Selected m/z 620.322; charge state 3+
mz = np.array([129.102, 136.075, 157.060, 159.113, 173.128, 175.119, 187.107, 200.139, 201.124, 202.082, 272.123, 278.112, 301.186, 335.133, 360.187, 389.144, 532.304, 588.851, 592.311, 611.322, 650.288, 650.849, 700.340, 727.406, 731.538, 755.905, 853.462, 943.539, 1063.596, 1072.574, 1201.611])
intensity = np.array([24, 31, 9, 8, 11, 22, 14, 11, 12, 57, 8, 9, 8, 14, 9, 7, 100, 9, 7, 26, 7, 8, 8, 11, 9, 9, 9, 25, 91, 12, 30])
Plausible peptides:
  SNFGYNIPLK(gg)HLADR [confident]
Molecular formula: C83H127N25O24; Calculated mass: 1857.9486 Da; Matched intensity: 64%; Bonds covered: 8 of 14; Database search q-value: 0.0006; Protein match: Proteasome subunit alpha type-3 (Psma3, O70435); Residues: 101-115; Residues whose order the peaks leave open: S1-N2, Y5-N6, P8-L9, H11-D14
Ions assigned:
imm(Y): 136.075
y1+: 175.119
b2+: 202.082
int(YN): 278.112
int(GYN): 335.133
b4-NH3+: 389.144
y8++: 532.304
y9++: 588.851
y5+: 611.322
y11++: 727.406
y12++: 755.905
y6+: 853.462
y8+: 1063.596

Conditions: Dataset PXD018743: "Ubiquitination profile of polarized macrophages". Sample origin: Mus musculus. Proteolytic enzyme: trypsin. MS2 spectra: HCD, acquired on Q Exactive.